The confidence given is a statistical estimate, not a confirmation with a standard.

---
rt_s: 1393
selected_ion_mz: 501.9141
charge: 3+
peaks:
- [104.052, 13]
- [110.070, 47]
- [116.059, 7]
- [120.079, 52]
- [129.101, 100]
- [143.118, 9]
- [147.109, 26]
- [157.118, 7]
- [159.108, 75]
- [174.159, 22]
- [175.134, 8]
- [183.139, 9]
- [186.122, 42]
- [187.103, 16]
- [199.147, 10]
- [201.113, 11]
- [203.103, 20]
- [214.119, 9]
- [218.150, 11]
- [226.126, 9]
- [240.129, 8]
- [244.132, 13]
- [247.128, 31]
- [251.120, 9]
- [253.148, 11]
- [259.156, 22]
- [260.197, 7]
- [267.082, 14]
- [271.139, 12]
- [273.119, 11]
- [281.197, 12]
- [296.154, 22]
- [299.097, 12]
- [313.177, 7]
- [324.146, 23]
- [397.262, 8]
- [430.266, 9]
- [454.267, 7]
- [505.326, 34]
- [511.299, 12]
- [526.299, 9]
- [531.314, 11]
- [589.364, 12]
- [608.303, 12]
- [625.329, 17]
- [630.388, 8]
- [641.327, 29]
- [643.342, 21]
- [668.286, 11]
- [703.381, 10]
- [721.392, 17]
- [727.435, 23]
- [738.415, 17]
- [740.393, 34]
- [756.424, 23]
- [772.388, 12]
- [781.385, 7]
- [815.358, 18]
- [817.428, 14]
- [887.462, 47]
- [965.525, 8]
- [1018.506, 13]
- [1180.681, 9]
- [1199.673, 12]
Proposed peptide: NVGNTMFVDEHLK
Conf.: almost certain, 99%
Modifications: none
Calculated monoisotopic mass: 1502.7188 Da
Share of listed intensity explained: 37%
Measured neutral mass: 1502.720 Da
Interpreted peaks:
104.052: M immonium
110.070: H immonium
120.079: F immonium
129.101: y1-18
186.122: a2
214.119: b2
260.197: y2
271.139: b3
273.119: int(GNT)
526.299: y4
608.303: y10-18^2
641.327: y5
740.393: y6
887.462: y7
1018.506: y8

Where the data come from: Proteins were subjected to digestion with trypsin.